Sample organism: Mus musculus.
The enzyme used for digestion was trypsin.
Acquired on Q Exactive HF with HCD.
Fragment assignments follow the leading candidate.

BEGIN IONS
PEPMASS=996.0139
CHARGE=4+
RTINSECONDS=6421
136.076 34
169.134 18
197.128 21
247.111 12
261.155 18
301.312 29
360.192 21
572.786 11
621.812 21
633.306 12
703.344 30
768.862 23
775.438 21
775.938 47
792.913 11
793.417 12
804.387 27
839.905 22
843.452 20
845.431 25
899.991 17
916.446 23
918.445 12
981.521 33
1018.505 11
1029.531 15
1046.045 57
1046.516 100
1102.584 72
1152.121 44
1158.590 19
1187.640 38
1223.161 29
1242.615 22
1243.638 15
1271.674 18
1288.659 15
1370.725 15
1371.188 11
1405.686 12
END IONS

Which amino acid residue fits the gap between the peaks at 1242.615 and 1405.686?
The interval measures 163.071 and matches tyrosine (Y), residue mass 163.063.

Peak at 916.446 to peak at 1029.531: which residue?
Gap: 113.085 | Match: leucine or isoleucine (L/I) | Residue mass: 113.084

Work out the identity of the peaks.
y2+ = 261.155; y8+ = 845.431; y9+ = 916.446; y10+ = 1029.531; y11+ = 1158.590; y12+ = 1271.674; y15++ = 792.913; y16++ = 843.452; y17++ = 899.991; y18++ = 981.521; y19++ = 1046.045; y20++ = 1102.584; y21++ = 1152.121; y22++ = 1187.640; y23++ = 1223.161; y24++ = 1288.659; b9+ = 918.445; b11+ = 1046.516; b13+ = 1242.615; b13++ = 621.812; b14+ = 1405.686; b14++ = 703.344; b15++ = 768.862; b16++ = 804.387; b17++ = 839.905; a11+ = 1018.505; PV-CO internal = 169.134; PV internal = 197.128; PVY internal = 360.192; PVYMAA internal = 633.306; Imm-Y = 136.076; y15++ isotope = 793.417

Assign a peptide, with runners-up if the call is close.
GNYAERVGAGAPVYMAAVLEYLTAEILELAGNAARDNK
Probability correct: 0.99
Other possibilities: n/a

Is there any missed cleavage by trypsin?
2 skipped, after R6 and R35.

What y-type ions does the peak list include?
y2, y8, y9, y10, y11, y12, y15, y16, y17, y18, y19, y20, y21, y22, y23 and y24.

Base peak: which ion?
The m/z 1046.516 peak is b11+, meaning the first 11 residues (GNYAERVGAGA), charge 1+.

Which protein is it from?
Histone H2A type 2-A (Hist2h2aa1, Q6GSS7), residues 38 to 75; it is shared, with other genes numbering 2.